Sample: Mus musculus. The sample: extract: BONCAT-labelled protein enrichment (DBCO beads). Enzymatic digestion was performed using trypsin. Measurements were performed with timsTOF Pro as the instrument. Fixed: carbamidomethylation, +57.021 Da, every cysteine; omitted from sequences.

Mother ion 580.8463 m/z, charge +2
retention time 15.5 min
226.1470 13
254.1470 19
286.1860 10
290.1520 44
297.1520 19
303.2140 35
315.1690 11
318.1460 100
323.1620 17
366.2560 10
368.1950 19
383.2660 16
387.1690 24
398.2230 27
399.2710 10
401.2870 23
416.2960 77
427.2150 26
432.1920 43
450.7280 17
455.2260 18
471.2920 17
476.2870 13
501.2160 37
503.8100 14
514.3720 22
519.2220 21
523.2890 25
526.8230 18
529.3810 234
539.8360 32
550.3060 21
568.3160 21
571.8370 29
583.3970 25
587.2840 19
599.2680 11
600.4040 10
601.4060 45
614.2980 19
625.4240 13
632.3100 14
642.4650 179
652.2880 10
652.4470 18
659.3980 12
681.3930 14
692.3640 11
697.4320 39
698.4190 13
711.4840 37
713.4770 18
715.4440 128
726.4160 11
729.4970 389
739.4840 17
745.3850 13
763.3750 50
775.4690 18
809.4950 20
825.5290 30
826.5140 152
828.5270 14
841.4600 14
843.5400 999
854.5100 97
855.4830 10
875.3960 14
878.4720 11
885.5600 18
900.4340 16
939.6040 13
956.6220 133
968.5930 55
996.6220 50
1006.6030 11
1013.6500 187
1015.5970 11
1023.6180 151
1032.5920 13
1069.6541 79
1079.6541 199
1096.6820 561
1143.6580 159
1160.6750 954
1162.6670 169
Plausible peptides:
1. M[+15.9949]GINSILLRK	99%
Elemental formula: C50H93N15O14S
Error: +2.9 ppm
Matched intensity: 61%
Bonds covered: 8 of 9
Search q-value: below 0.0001
Order not fixed by the main ion series: R9-K10
Assigned peaks: 254.1470 b3-CH4SO, 286.1860 y2-NH3, 290.1520 a3, 303.2140 y2, 318.1460 b3, 368.1950 b4-CH4SO, 399.2710 y3-NH3, 416.2960 y3, 432.1920 b4, 455.2260 b5-CH4SO, 501.2160 b5-H2O, 519.2220 b5, 529.3810 y4, 571.8370 parent-H2O(2+), 614.2980 b6-H2O, 632.3100 b6, 642.4650 y5, 681.3930 b7-CH4SO, 711.4840 y6-H2O, 729.4970 y6, 745.3850 b7, 825.5290 y7-H2O, 826.5140 y7-NH3, 843.5400 y7, 939.6040 y8-NH3, 956.6220 y8, 996.6220 y9-NH3, 1013.6500 y9, 1160.6750 parent